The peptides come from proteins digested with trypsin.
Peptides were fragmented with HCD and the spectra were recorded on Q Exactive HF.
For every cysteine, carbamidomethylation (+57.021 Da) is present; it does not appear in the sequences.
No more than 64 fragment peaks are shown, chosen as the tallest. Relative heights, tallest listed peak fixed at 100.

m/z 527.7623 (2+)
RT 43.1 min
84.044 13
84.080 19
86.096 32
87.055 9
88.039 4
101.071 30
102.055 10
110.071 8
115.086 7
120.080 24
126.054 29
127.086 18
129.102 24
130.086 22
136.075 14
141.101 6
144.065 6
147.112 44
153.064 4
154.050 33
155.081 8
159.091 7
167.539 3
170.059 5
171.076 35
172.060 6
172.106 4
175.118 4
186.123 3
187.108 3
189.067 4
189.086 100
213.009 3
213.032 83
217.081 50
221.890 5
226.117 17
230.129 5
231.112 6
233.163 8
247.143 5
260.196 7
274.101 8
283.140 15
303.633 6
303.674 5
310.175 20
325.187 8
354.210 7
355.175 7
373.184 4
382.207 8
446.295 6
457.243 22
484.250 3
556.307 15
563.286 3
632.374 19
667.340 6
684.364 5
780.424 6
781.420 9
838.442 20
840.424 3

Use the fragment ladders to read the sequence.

Charge 2+ and m/z 527.7623 put the neutral mass of the precursor at 1053.510 Da.

We read the y series from the C-terminus, starting from water plus a proton (19.018):
y1 147.112: +128.094 = K
y2 310.175: +163.063 = Y
y3 457.243: +147.068 = F
y4 556.307: +99.064 = V
y5 684.364: +128.057 = Q
y6 781.420: +97.056 = P
y7 838.442: +57.022 = G
Difference between MH+ and the last y ion: 216.08 = a gap that could be D + T, or E + S

b series | from N-terminus | start H+ (1.007):
b2 217.081: +216.074 = a gap that could be D + T, or E + S
b3 274.101: +57.020 = G

Result: {216.074}GPQVFYK, incomplete where a mass is shown.

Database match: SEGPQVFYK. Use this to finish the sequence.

- SE: calculated 216.075, observed 216.074
Calculated mass 1053.513 Da; observed 1053.510 Da.

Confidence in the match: 0.99
Peak assignments: Imm-E-H2O 84.04, Imm-K-NH3 84.08, Imm-Q 101.07, Imm-E 102.06, Imm-F 120.08, y1-H2O 129.10, y1-NH3 130.09, Imm-Y 136.08, y1 147.11, a2 189.09, b2 217.08, b3 274.10, GPQ internal 283.14, y2 310.18, PQV internal 325.19, GPQV internal 382.21, y3 457.24, y8^2 484.25, y4 556.31, y5-NH3 667.34, y5 684.36, y6 781.42, y7 838.44